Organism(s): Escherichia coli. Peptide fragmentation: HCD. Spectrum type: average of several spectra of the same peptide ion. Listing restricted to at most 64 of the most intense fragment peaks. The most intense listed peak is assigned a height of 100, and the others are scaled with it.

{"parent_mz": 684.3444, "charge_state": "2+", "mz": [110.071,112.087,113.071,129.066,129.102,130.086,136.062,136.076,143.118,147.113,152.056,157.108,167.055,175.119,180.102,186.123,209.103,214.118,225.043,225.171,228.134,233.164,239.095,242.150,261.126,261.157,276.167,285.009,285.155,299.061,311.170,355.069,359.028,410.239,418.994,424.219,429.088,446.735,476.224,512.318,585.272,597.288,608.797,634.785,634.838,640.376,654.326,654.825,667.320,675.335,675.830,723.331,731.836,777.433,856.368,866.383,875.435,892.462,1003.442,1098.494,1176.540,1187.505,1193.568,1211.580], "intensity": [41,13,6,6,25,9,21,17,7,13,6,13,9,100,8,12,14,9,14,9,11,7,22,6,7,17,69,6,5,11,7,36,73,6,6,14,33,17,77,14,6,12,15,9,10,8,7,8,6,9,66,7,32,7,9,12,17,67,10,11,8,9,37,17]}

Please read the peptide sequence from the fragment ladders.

Precursor (2+) at m/z 684.3444: neutral mass 1366.674 Da.

y series read C-terminus first; origin at water plus a proton (19.018):
y1 175.119: +156.101 = R
y3 476.224: +301.105 = possibly D + W (order not shown)
y(n) 856.368: +380.144 = an unassigned stretch
y(n) 1098.494: +242.126 = possibly E + L/I, or K + N (order not shown)
y(n) 1211.580: +113.086 = L/I
Last y -> MH+ (whole peptide): 156.10 = R

Reading the b ions from the N-terminus, with a proton (1.007) as the start:
b(n) 512.318: +511.311 = an unassigned stretch
b(n) 640.376: +128.058 = Q
b(n) 777.433: +137.057 = H
b(n) 892.462: +115.029 = D
b(n) 1193.568: +301.106 = possibly D + W (order not shown)
Remaining mass between the last b ion and MH+ - H2O: 156.10 = R

Reading, N- to C-terminus: RL{242.126}QHD{301.106}R (unresolved stretches are given as masses). Each L may be isoleucine.

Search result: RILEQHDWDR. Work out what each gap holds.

242.126 Da is LE, whose residues add up to 242.127.
301.106 Da is WD, whose residues add up to 301.106.
Total: 1366.674 Da calculated, 1366.674 Da from the precursor.

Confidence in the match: firm
Fragment ions:
imm. H: 110.071
imm. R-NH3: 112.087
y1-H2O: 157.108
y1: 175.119
b7 2+: 446.735
y3: 476.224
b4: 512.318
b9 2+: 597.288
b5: 640.376
p-H2O 2+: 675.335
p-NH3 2+: 675.830
b6: 777.433
y6: 856.368
b7-NH3: 875.435
b7: 892.462
y8: 1098.494
b9-NH3: 1176.540
b9: 1193.568
y9: 1211.580